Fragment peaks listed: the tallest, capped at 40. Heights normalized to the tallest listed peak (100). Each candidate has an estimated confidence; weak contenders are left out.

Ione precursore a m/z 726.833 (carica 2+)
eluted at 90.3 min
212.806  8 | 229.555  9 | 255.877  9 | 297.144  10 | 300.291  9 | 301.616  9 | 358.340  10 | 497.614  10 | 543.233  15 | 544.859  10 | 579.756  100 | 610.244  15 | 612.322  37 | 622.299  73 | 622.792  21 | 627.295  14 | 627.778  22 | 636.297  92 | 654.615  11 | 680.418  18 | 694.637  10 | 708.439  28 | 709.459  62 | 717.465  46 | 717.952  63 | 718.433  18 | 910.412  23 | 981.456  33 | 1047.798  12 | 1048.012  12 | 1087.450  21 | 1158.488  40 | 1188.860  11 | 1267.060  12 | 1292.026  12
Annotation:
543.233 → b5
579.756 → b11++
627.295 → b12-H2O++
627.778 → b12-NH3++
636.297 → b12++
910.412 → y8
981.456 → y9
1087.450 → b10
1158.488 → b11
Possible peptides:
1. NEDLADSDARALY, probability 90%
Molecular formula: C60H93N17O25
Explained intensity: 40%
Backbone bonds with an ion: 5 of 12
Source protein: Annexin A1 (ANXA1, P04083)
Position in protein: 195-207
Measured neutral mass: 1451.651 Da
Residues whose order the peaks leave open: N1-L4, D6-R10

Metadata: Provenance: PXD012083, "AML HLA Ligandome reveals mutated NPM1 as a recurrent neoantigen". Species: Homo sapiens. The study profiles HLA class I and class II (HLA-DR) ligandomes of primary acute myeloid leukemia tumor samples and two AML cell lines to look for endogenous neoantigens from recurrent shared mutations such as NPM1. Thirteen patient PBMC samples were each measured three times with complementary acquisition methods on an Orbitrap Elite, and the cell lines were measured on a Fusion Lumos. The sample: material: peripheral blood mononuclear cells; clinical group: acute myeloid leukemia; extract: HLA-bound peptides (immunoprecipitation). Digestion: none; peptides measured without protease treatment. Method used for fragmentation: CID.